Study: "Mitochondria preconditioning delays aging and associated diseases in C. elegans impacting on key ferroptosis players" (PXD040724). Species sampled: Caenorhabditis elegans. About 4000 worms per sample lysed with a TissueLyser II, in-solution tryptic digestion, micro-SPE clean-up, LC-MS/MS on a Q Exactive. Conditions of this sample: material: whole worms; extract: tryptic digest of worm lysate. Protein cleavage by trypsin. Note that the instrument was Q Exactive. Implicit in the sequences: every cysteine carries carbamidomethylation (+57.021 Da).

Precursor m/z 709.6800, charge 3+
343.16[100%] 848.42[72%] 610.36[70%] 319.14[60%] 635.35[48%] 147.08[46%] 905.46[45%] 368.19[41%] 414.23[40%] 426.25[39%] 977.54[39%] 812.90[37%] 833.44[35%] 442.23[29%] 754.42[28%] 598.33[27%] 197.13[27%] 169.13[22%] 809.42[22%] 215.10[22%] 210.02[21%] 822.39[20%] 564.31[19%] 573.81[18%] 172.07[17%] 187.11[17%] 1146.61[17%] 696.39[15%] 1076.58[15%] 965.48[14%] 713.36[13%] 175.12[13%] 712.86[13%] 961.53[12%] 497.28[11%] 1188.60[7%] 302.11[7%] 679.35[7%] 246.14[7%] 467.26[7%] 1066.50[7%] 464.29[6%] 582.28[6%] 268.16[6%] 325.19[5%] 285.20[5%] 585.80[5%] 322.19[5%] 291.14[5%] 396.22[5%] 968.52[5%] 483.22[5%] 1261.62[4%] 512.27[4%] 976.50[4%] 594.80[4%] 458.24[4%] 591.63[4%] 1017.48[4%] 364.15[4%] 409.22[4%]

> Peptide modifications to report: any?
Modifications to report: none.

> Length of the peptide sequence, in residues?
18 residues in total.

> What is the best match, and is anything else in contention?
NGFLAAEYDGQKHNFLFR
P(correct): 0.90
Close rivals: none

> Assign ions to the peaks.
b2 (172.07), y1 (175.12), a3 (291.14), b3-NH3 (302.11), b3 (319.14), y2 (322.19), internal-AEY (364.15), y9(2+) (573.81), y5-NH3 (679.35), y5 (696.39), y11(2+) (712.86), y11(2+) M+1 (713.36), y13(2+) (812.90), y6 (833.44), y14(2+) (848.42), y7 (961.53), y9 (1146.61)
Probably co-isolated: NSGSNAKPVVSFIAGVTAPPGR, 3+, precursor 709.38. Ions: y4 (426.25), y5 (497.28), y6 (598.33), y8 (754.42), b12 (1188.60)